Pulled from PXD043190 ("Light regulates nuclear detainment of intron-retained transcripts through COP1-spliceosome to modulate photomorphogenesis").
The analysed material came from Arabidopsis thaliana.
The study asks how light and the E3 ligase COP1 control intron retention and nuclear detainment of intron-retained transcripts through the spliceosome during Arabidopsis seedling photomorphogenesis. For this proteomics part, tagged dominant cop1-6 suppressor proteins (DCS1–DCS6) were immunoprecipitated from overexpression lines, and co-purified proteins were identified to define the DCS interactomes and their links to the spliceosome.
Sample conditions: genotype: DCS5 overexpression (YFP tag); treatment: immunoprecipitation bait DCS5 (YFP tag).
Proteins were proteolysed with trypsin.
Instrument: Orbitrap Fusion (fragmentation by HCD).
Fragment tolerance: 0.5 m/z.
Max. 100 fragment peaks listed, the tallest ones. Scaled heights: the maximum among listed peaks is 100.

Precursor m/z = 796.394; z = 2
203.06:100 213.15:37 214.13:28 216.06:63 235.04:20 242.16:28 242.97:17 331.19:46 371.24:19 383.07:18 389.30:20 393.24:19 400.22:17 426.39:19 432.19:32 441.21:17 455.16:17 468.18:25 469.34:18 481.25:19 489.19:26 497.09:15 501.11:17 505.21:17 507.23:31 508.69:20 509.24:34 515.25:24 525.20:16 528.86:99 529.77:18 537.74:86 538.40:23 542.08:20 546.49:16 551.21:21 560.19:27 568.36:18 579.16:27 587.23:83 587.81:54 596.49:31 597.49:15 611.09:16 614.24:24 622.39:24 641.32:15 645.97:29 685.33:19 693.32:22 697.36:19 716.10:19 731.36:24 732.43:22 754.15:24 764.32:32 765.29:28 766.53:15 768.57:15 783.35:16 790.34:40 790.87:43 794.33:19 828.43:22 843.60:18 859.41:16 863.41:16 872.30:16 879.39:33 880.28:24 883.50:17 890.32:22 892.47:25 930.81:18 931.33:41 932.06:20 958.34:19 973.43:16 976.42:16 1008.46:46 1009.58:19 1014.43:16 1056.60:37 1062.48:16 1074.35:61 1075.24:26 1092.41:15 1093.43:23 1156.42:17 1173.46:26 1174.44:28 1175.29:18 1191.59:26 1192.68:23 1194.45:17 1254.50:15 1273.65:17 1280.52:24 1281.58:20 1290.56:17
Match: SQDSAAGDGTTTVVVIA (99%)
PTMs: none
Formula: C65H110N18O28
Backbone bonds with an ion: 9 of 16
Order not fixed by the main ion series: S1-Q2, S4-A5, G7-T10, I16-A17
Peak labels: 203.06 y2, 216.06 b2, 331.19 b3, 400.22 b4-H2O, 489.19 b5, 542.08 b6-H2O, 560.19 b6, 872.30 b10-H2O, 890.32 b10, 973.43 b11-H2O, 1074.35 b12-H2O, 1075.24 b12-H2O M+1, 1092.41 b12, 1173.46 b13-H2O, 1174.44 y13 or b13-NH3, 1191.59 b13, 1192.68 b13 M+1, 1290.56 b14